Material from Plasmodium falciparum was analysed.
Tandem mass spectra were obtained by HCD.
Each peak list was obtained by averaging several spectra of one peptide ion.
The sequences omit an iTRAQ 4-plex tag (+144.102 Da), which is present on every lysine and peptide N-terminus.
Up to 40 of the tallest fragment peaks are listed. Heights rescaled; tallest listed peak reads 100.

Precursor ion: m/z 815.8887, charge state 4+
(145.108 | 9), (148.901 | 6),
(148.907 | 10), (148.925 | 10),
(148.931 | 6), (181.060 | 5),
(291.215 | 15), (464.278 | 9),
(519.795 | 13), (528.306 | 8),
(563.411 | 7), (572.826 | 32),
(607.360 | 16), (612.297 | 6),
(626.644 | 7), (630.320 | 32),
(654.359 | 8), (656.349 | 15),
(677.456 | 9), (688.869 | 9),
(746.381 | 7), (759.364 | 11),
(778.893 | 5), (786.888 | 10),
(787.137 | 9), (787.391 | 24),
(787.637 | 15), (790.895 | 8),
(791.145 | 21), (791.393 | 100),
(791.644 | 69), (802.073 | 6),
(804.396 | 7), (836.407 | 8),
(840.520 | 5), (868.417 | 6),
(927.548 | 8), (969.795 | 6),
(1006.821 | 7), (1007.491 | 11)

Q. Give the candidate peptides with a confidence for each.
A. LEQDELKYS(ph)DDENEEQSYNKK (98%)

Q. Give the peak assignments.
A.
291.215: y1 +K
563.411: y2 +K
677.456: y3 +N
840.520: y4 +Y
927.548: y5 +S
464.278: y5++
528.306: y6++ +Q
778.893: y10++
836.407: y11++ +D
630.320: b4
759.364: b5 +E
572.826: b7++ +LK
654.359: b8++ +Y
519.795: y6-NH3++
688.869: b9-H3PO4++
746.381: b10-H3PO4++
868.417: b12-H3PO4++
791.393: p-H3PO4++++
145.108: tag ion
791.644: p-H3PO4++++ isotope

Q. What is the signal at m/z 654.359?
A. m/z 654.359 represents b8++, namely the first 8 residues (LEQDELKY), charge 2+.

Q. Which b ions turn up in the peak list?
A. b4, b5, b7 and b8.

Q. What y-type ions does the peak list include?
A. y1, y2, y3, y4, y5, y6, y10 and y11.